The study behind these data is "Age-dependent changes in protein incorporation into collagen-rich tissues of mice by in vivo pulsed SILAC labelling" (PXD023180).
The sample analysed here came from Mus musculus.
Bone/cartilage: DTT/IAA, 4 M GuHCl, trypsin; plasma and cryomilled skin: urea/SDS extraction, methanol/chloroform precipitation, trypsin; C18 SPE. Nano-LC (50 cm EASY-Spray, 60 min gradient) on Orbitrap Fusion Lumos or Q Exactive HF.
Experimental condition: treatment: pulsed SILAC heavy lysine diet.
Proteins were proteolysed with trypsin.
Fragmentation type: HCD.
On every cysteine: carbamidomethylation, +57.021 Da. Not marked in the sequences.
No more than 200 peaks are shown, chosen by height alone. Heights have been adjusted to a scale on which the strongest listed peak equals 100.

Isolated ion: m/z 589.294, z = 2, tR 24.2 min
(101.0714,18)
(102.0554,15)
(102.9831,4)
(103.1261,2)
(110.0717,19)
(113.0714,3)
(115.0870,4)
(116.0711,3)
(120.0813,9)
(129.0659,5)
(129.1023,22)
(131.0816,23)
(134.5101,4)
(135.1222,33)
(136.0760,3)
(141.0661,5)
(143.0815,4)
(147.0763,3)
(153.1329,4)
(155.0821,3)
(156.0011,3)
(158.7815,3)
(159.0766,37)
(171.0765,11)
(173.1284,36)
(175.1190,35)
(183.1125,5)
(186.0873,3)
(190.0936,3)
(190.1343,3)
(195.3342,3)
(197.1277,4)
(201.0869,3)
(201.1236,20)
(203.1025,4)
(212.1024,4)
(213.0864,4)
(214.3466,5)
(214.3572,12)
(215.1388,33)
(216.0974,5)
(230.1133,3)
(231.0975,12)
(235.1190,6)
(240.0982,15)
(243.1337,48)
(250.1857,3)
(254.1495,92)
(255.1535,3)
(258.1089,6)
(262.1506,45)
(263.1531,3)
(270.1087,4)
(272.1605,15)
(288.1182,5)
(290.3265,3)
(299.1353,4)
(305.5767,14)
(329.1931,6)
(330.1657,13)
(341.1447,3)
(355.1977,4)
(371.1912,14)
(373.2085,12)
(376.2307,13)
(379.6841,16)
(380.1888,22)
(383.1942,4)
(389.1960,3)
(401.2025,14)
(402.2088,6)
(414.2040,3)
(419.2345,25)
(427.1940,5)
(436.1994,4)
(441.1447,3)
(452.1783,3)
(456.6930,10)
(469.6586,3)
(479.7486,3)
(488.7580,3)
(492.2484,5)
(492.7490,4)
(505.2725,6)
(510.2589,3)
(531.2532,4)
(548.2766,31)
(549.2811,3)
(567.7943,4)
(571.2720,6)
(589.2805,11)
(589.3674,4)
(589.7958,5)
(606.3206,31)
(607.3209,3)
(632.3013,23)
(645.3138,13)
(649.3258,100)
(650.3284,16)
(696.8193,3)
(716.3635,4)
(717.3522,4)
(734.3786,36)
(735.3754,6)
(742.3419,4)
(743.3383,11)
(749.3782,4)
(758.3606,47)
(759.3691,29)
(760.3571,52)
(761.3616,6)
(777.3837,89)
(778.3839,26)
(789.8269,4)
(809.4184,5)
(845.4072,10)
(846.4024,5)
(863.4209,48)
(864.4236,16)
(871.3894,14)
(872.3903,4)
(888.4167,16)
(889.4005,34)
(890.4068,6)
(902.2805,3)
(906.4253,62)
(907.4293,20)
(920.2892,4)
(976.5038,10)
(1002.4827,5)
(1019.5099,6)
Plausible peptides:
  ASLEQTER(+0.98)SR, 0.90
Mods: citrullination on R8
Explained intensity: 62%
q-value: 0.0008
From protein: Myosin-4 (Myh4, Q5SX39)
Location: 1694-1703
Taxon: Mus musculus
Neutral mass: 1176.573 Da
Residues the ladder does not order: A1-S2
Ion assignments: 101.0714: immonium Q; 102.0554: immonium E; 131.0816: a2; 141.0661: b2-H2O; 159.0766: b2; 173.1284: internal-SL-CO; 175.1190: y1; 183.1125: internal-SL-H2O; 201.1236: internal-SL; 203.1025: internal-TE-CO; 212.1024: internal-QT-H2O; 213.0864: internal-TE-H2O; 215.1388: internal-LE-CO; 230.1133: internal-QT; 231.0975: internal-TE; 240.0982: internal-EQ-H2O; 243.1337: internal-LE; 254.1495: b3-H2O; 255.1535: b3-H2O isotope; 258.1089: internal-EQ; 262.1506: y2; 263.1531: y2 isotope; 272.1605: b3; 330.1657: internal-SLE; 371.1912: internal-LEQ; 373.2085: a4; 380.1888: y6-H2O 2+; 383.1942: b4-H2O; 389.1960: y6 2+; 401.2025: b4; 402.2088: b4 isotope; 419.2345: y3; 510.2589: y8 2+; 531.2532: y4-NH3; 548.2766: y4; 549.2811: y4 isotope; 632.3013: y5-NH3; 649.3258: y5; 650.3284: y5 isotope; 760.3571: y6-NH3; 761.3616: y6-NH3 isotope; 777.3837: y6; 778.3839: y6 isotope; 888.4167: y7-H2O; 889.4005: y7-NH3; 890.4068: y7-NH3 isotope; 906.4253: y7; 907.4293: y7 isotope; 1002.4827: y8-NH3; 1019.5099: y8